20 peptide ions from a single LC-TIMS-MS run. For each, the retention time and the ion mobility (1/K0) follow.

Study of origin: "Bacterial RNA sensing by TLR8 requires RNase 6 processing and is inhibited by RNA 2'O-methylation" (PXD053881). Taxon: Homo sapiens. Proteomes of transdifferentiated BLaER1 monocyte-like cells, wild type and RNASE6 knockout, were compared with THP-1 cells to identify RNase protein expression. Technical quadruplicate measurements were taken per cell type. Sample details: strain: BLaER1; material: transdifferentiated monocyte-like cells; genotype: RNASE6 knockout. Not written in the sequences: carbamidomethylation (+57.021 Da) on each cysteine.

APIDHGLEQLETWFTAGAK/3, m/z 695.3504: 87.7 min, 1/K0 0.916
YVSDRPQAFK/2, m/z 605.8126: 13.2 min, 1/K0 0.909
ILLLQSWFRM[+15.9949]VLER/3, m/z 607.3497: 50.6 min, 1/K0 0.897
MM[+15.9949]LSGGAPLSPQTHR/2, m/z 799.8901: 30.5 min, 1/K0 1.058
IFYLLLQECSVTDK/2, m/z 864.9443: 80.7 min, 1/K0 1.090
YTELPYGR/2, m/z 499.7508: 27.9 min, 1/K0 0.840
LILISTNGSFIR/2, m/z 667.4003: 73.4 min, 1/K0 0.974
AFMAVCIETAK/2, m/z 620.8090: 54.3 min, 1/K0 0.925
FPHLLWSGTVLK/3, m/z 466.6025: 73.2 min, 1/K0 0.769
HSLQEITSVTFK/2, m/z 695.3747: 49.7 min, 1/K0 0.969
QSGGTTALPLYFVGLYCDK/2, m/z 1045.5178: 87.3 min, 1/K0 1.182
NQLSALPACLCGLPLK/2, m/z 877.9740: 79.5 min, 1/K0 1.102
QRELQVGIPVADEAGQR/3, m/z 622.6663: 45.0 min, 1/K0 0.834
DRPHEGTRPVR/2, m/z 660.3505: 2.7 min, 1/K0 0.938
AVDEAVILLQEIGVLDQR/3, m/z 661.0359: 93.5 min, 1/K0 0.909
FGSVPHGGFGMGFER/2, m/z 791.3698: 55.0 min, 1/K0 1.037
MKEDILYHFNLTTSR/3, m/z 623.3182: 60.4 min, 1/K0 0.852
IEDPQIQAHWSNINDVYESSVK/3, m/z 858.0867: 68.2 min, 1/K0 0.989
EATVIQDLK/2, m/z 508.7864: 34.1 min, 1/K0 0.841
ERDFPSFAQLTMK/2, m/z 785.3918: 66.6 min, 1/K0 1.037